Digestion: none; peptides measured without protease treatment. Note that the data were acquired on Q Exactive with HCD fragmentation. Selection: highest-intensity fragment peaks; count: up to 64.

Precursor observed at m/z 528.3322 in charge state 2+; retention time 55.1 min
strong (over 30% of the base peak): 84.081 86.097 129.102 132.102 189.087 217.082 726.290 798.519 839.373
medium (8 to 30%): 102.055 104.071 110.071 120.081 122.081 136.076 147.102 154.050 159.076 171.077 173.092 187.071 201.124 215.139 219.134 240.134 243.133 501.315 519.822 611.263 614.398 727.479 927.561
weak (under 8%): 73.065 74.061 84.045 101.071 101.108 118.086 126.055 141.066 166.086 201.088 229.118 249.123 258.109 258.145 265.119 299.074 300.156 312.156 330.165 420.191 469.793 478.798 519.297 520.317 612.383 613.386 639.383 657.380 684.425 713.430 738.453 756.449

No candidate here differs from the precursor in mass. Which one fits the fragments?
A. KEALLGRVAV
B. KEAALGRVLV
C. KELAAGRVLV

Answer: A

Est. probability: 0.90
Other possibilities: KEAIIRINV	0.10
Peak identities for the leading candidate: immonium E-18 (84.045), immonium K-17 (84.081), immonium L/I (86.097), a1 (101.108), immonium E (102.055), y1 (118.086), b2-18 (240.134), b2 (258.145), b3-17 (312.156), b9^2+ (469.793), y5 (501.315), precursor-17^2+ (519.822), y6 (614.398), y7 (727.479), y8 (798.519), y9 (927.561)